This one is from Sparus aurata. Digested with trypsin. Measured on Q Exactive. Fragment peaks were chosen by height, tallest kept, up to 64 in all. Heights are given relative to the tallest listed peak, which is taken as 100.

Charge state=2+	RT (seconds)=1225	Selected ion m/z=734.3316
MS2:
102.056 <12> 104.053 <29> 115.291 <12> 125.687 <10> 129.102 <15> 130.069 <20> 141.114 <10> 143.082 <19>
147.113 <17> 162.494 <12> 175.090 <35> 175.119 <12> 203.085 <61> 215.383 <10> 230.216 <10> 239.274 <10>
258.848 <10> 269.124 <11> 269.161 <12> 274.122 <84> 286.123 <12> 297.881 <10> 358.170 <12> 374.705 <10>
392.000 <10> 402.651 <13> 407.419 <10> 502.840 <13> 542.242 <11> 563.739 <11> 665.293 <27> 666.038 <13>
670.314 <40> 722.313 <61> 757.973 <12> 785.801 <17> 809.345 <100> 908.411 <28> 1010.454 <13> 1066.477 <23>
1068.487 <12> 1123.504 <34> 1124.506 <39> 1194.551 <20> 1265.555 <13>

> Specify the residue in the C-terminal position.
Lysine (K)

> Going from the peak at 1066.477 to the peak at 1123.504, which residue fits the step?
Difference 57.027, in line with glycine (G) (residue mass 57.021).

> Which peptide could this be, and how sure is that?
{"MAAAGGTVSGPSSSC[Carbamidomethyl]K": "confident"}

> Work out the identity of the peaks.
809.345 = y8 | 274.122 = b3 | 203.085 = b2 | 722.313 = y7 | 1124.506 = y12 isotope | 175.090 = a2 | 1123.504 = y12 | 104.053 = imm. M | 908.411 = y9 | 665.293 = y6 | 1066.477 = y11 | 1194.551 = y13 | 143.082 = int. AA | 147.113 = y1 | 129.102 = y1-H2O | 542.242 = b7-H2O

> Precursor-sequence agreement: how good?
m/z (calc) = 734.3320; error = -0.5 ppm.

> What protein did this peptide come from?
E3 ubiquitin-protein ligase (HECTD1, A0A671UDV7), residues 240 to 255.

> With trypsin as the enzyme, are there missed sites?
There are none.